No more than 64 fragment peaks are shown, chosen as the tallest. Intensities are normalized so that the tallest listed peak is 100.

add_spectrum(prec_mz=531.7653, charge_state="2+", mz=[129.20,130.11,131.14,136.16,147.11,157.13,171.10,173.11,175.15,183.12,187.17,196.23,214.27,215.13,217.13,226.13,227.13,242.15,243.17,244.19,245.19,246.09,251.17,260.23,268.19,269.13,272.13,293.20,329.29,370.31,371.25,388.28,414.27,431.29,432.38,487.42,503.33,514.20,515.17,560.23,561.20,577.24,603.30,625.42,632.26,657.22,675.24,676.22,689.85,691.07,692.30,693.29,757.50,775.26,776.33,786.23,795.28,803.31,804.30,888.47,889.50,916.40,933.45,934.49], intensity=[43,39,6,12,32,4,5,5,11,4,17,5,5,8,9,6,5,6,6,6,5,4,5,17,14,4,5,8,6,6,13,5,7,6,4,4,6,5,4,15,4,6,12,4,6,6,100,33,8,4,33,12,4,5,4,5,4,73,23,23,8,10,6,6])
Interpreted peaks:
* 147.11 = y1 +K
* 260.23 = y2 +L
* 388.28 = y3 +Q
* 503.33 = y4 +D
* 632.26 = y5 +E
* 795.28 = y6 +Y
* 268.19 = b2 +(-nh3)-QR
* 431.29 = b3 +Y
* 560.23 = b4 +E
* 675.24 = b5 +D
* 803.31 = b6 +Q
* 916.40 = b7 +L
* 129.20 = y1-H2O
* 242.15 = y2-H2O
* 370.31 = y3-H2O
* 371.25 = y3-NH3
* 933.45 = y7-H2O
* 251.17 = b2-NH3
* 414.27 = b3-NH3
* 657.22 = b5-H2O
* 786.23 = b6-NH3
* 136.16 = imm Y
* 561.20 = b4 M+1
* 676.22 = b5 M+1
* 804.30 = b6 M+1
Best hit: (-nh3)-QRYEDQLK
Assignment confidence: very high
Also possible: none
Mods: ammonia loss on the N-terminus
Elemental formula: C46H71N13O16
Precursor mass error: +1.8 ppm
Bond coverage: 6 of 7
Protein: ATPase family AAA domain-containing protein 3A (Atad3a, Q925I1)
Position in protein: 138-145
Observed mass: 1061.516 Da
Order not shown by the fragments: Q1-R2

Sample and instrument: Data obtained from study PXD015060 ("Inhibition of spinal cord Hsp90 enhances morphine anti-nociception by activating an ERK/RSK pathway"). Sampled organism(s): Mus musculus. Sample details: material: spinal cord lysate; extract: SDS-PAGE gel slice, in-gel trypsin digest. Acquisition was done on Orbitrap Fusion Lumos. MS2 resolution: low (0.5 m/z tolerance).